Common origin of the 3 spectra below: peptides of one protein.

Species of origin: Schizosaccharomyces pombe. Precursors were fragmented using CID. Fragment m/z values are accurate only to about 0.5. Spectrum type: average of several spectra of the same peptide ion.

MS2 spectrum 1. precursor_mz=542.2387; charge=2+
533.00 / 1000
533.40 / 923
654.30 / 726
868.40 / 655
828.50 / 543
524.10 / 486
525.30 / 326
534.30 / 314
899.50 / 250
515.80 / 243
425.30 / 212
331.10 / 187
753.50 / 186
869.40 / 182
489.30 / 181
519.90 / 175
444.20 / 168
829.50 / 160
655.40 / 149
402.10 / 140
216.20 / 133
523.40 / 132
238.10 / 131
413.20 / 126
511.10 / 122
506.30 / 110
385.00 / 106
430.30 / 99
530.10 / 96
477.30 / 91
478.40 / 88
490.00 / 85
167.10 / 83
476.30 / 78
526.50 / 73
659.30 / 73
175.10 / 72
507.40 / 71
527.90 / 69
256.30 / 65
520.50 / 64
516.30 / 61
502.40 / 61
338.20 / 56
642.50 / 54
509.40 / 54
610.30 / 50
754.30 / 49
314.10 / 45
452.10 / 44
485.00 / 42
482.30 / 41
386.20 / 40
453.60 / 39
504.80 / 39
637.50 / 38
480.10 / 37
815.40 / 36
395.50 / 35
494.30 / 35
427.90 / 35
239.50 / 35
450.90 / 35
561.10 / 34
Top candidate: TNDVNDSYR 99%
Peaks accounted for:
mz,ion
175.10,y1
216.20,b2
314.10,b3-NH3
331.10,b3
338.20,y2
413.20,b4-NH3
425.30,y3
430.30,b4
516.30,a5
533.00,parent-H2O²⁺
654.30,y5
655.40,y5 13C
659.30,b6
753.50,y6
868.40,y7
869.40,y7 13C

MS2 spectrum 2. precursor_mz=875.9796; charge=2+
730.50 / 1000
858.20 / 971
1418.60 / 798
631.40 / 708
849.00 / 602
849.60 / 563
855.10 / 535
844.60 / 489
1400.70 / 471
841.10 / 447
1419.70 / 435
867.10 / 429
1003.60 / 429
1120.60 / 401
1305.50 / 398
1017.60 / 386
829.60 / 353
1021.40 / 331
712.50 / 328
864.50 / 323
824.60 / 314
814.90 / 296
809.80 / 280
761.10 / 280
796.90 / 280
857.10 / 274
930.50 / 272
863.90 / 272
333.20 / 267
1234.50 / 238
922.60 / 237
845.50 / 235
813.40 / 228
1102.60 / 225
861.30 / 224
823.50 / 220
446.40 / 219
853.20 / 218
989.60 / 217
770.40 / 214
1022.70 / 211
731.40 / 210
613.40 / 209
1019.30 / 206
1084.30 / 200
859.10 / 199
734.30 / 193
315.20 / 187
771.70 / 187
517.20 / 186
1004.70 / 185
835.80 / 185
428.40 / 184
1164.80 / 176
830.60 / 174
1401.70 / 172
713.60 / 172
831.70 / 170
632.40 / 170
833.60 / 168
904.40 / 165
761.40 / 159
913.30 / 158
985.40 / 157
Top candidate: VILTC(+57.02)FSTVVNALGTR 99%
Peaks accounted for:
mz,ion
315.20,y3-H2O
333.20,y3
446.40,y4
517.20,y5
613.40,y6-H2O
631.40,y6
632.40,y6 13C
730.50,y7
731.40,y7 13C
734.30,b6
829.60,y8
830.60,y8 13C
867.10,parent-H2O²⁺
904.40,b8-H2O
922.60,b8
930.50,y9
1003.60,b9-H2O
1004.70,b9-H2O 13C
1017.60,y10
1021.40,b9
1102.60,b10-H2O
1120.60,b10
1164.80,y11
1234.50,b11
1305.50,b12
1400.70,b13-H2O
1401.70,b13-H2O 13C
1418.60,b13
1419.70,b13 13C

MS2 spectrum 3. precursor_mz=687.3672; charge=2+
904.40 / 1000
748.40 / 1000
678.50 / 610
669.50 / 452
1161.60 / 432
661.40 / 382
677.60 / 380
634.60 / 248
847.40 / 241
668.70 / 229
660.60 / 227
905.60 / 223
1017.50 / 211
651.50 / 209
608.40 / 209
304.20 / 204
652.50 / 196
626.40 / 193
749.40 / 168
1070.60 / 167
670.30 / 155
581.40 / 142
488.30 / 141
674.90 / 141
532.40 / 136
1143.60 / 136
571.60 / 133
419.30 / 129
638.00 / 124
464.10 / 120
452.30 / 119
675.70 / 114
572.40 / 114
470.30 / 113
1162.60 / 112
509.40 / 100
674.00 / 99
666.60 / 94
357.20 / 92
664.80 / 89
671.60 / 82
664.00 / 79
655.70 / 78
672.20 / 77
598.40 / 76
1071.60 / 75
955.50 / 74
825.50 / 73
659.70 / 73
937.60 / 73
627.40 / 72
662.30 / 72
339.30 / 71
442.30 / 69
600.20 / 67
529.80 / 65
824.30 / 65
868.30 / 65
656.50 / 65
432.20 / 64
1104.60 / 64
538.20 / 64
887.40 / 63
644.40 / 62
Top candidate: VIGSLGVSEIDER 99%
Peaks accounted for:
mz,ion
304.20,y2
339.30,b4-H2O
357.20,b4
419.30,y3
442.30,a5
452.30,b5-H2O
470.30,b5
509.40,y9²⁺ or b6-H2O
532.40,y4
581.40,y11²⁺
598.40,a7
608.40,b7-H2O
626.40,b7
627.40,b7 13C
638.00,y12²⁺
644.40,y5-NH3
661.40,y5
662.30,y5 13C
678.50,parent-H2O²⁺
748.40,y6
749.40,y6 13C
825.50,b9-NH3
847.40,y7
887.40,y8-NH3
904.40,y8
905.60,y8 13C
937.60,b10-H2O
955.50,b10
1017.50,y9
1070.60,b11
1071.60,b11 13C
1104.60,y10
1143.60,y11-H2O
1161.60,y11
1162.60,y11 13C

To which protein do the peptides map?
U2 snRNP component prp10 (prp10, Q10178).

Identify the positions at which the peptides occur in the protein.
TNDVNDSYR (99-107), VIGSLGVSEIDER (776-788), VILTCFSTVVNALGTR (810-825).

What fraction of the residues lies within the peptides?
38 of 1205 residues; coverage 3%.